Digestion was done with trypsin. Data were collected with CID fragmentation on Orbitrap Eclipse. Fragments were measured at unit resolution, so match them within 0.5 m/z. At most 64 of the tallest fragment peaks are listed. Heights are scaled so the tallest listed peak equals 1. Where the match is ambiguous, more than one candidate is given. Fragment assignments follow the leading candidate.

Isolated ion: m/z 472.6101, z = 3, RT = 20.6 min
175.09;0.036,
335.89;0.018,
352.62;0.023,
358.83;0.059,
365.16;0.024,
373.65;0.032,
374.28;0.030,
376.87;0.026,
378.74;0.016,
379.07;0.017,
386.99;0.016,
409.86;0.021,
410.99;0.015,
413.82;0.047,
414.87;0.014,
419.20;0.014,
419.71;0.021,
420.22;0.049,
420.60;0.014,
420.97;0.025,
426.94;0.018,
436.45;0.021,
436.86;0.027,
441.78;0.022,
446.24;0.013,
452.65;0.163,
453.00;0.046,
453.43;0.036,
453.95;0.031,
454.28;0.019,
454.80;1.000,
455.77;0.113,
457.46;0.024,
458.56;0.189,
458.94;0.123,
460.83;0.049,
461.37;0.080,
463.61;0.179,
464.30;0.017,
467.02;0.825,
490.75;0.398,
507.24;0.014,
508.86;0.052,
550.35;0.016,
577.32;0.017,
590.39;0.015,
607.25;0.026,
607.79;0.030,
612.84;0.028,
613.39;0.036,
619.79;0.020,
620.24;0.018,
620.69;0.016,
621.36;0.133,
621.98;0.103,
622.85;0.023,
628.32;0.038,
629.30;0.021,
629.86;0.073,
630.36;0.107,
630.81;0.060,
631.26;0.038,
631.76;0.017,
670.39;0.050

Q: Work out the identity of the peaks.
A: 467.02 -> parent-H2O+++, 621.36 -> b8++, 461.37 -> b1, 670.39 -> y6, 175.09 -> y1

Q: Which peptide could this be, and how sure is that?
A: [TMTpro]-RERPQQAAR (95%)

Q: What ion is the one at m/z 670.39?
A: It is y6 at m/z 670.39: the last 6 residues (PQQAAR), charge 1+.

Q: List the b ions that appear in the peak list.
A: b1 and b8.

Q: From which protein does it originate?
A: FHA domain-containing protein (KY5_4102c, A0A291QBE0), residues 44 to 52.